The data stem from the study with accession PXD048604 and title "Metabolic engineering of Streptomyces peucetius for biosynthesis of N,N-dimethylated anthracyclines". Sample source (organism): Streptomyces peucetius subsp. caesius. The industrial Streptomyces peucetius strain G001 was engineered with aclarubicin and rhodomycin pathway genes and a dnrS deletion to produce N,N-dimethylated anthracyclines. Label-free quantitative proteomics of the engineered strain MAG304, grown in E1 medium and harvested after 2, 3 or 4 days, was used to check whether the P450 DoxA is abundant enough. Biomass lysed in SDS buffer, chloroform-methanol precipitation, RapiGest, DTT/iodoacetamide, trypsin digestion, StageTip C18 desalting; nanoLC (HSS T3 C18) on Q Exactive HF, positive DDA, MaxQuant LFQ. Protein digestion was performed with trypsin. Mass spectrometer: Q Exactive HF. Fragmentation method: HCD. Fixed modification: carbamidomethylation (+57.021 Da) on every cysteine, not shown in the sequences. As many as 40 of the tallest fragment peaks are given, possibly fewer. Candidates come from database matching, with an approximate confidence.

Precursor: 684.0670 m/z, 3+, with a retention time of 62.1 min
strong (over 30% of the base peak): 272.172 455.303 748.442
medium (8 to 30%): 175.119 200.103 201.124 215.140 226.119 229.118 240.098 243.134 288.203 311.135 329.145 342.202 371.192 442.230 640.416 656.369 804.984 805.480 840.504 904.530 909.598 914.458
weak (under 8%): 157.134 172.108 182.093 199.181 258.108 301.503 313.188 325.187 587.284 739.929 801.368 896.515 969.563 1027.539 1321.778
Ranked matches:
  IEQAIPQVFDLRPAAIIR (prob. 0.90)
Mods: none
Elemental formula: C94H156N26O25
Theoretical neutral mass: 2049.1735 Da
Residues whose order the peaks leave open: I1-E2, P6-D10, L11-R12, P13-I16
Fragment annotation: {"172.108": "QA-CO internal", "175.119": "y_1", "200.103": "QA internal", "201.124": "DL-CO internal", "215.140": "a_2", "226.119": "PQ internal", "229.118": "DL internal", "240.098": "EQ-H2O internal", "243.134": "b_2", "258.108": "EQ internal", "288.203": "y_2", "311.135": "EQA-H2O internal", "313.188": "QAI internal", "325.187": "PQV internal", "329.145": "EQA internal", "371.192": "b_3", "442.230": "b_4", "455.303": "y_8(2+)", "587.284": "PQVFD internal", "640.416": "y_6", "739.929": "y_13-NH3(2+)", "748.442": "y_13(2+)", "804.984": "y_14(2+)", "805.480": "y_14(2+) M+1", "840.504": "y_15(2+)", "904.530": "y_16(2+)", "909.598": "y_8"}